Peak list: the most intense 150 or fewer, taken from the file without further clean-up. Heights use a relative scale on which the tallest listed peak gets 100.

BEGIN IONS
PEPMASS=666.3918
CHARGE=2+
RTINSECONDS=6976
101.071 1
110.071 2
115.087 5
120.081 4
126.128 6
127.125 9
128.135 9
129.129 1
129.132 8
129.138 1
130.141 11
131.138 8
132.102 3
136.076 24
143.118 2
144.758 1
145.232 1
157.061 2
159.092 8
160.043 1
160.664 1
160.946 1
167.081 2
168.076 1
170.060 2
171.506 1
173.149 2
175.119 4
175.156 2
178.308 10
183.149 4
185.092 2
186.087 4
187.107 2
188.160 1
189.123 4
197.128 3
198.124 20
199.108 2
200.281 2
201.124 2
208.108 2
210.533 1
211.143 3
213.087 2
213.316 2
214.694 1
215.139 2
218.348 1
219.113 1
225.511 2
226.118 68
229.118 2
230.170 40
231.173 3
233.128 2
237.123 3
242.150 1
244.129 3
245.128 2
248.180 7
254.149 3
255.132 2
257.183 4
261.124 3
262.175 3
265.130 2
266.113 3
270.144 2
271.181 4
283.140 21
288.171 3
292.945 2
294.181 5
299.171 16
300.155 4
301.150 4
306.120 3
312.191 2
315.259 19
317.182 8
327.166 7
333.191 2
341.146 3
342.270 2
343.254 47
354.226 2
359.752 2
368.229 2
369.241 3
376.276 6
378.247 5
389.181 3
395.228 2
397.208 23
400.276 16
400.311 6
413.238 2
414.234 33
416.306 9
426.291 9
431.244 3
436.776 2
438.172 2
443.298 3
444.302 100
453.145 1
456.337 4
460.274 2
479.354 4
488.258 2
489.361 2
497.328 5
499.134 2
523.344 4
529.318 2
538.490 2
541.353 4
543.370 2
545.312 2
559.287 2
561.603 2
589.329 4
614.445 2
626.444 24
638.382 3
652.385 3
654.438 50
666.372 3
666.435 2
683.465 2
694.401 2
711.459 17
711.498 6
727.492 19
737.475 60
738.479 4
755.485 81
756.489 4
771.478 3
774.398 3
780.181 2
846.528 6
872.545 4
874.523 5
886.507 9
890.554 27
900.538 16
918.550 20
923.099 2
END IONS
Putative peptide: (+229.16)-LTPITYPQGL (near certain, 99%)
PTMs: a TMT 6/10/11-plex tag on the N-terminus
Formula: C60[13C]4H103N12[15N]O17
Calculated monoisotopic mass: 1330.7699 Da
Matched intensity: 74%
Backbone bonds with an ion: 9 of 9
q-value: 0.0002
Protein's organism: Mus musculus
Observed mass: 1330.769 Da
Termini: one end was not made by the enzyme
Explained peaks: [(132.102, "y1"), (189.123, "y2"), (317.182, "y3"), (414.234, "y4"), (343.254, "b1"), (444.302, "b2"), (541.353, "b3"), (654.438, "b4"), (755.485, "b5"), (918.550, "b6"), (299.171, "y3-H2O"), (300.155, "y3-NH3"), (397.208, "y4-NH3"), (774.398, "y7-NH3"), (426.291, "b2-H2O"), (523.344, "b3-H2O"), (737.475, "b5-H2O"), (900.538, "b6-H2O"), (315.259, "a1"), (416.306, "a2"), (626.444, "a4"), (727.492, "a5"), (890.554, "a6"), (183.149, "internal-PI-CO"), (186.087, "internal-QG"), (197.128, "internal-IT-H2O"), (198.124, "internal-PQ-CO"), (199.108, "internal-TP"), (211.143, "internal-PI"), (215.139, "internal-IT"), (226.118, "internal-PQ"), (233.128, "internal-YP-CO"), (261.124, "internal-YP"), (283.140, "internal-PQG"), (294.181, "internal-TPI-H2O"), (312.191, "internal-TPI"), (389.181, "internal-YPQ"), (413.238, "internal-TPIT"), (101.071, "imm(Q)"), (136.076, "imm(Y)"), (230.170, "whole tag"), (126.128, "tag reporter"), (127.125, "tag reporter"), (128.135, "tag reporter"), (129.129, "tag reporter"), (129.132, "tag reporter"), (129.138, "tag reporter"), (130.141, "tag reporter"), (131.138, "tag reporter"), (231.173, "whole tag isotope"), (738.479, "b5-H2O isotope"), (756.489, "b5 isotope")]

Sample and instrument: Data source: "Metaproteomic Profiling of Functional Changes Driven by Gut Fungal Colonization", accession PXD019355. The sample was taken from Mus musculus. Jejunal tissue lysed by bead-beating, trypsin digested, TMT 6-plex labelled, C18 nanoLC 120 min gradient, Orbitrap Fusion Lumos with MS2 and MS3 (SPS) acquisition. Conditions of this sample: material: jejunal tissue. Digestion of the proteins employed trypsin. The mass spectrometer used was Orbitrap Fusion Lumos, with HCD as the fragmentation method.